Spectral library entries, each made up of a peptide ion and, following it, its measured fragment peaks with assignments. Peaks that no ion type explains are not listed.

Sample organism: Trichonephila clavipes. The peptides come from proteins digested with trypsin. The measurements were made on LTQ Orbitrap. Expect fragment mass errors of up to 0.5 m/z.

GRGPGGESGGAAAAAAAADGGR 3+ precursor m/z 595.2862
232.15	4	y2
289.25	14	y3
386.25	5	y4-H2O
404.30	50	y4
457.32	7	y5-H2O
475.34	51	y5
476.42	3	y5 iso1
513.34	16	b13(2+)
528.30	10	y6-H2O
546.25	48	y6
548.84	35	b14(2+)
584.37	65	b15(2+)
610.96	15	b16-H2O(2+)
617.32	32	y7
618.30	4	y7 iso1
619.71	64	b16(2+)
646.42	9	b17-H2O(2+)
655.28	95	b17(2+)
681.90	10	b18-H2O(2+)
688.44	18	y8
689.47	2	y8 iso1
690.92	100	b18(2+)
748.47	41	b19(2+)
759.54	12	y9
776.99	17	b20(2+) or y20-H2O(2+)
796.54	2	b21-H2O(2+)
805.44	11	b21(2+)
830.39	4	y10
954.38	2	b12
ID confidence: strong
Lower-ranked matches: GRGPGGDSGAAAAAAAAADGGR | very weak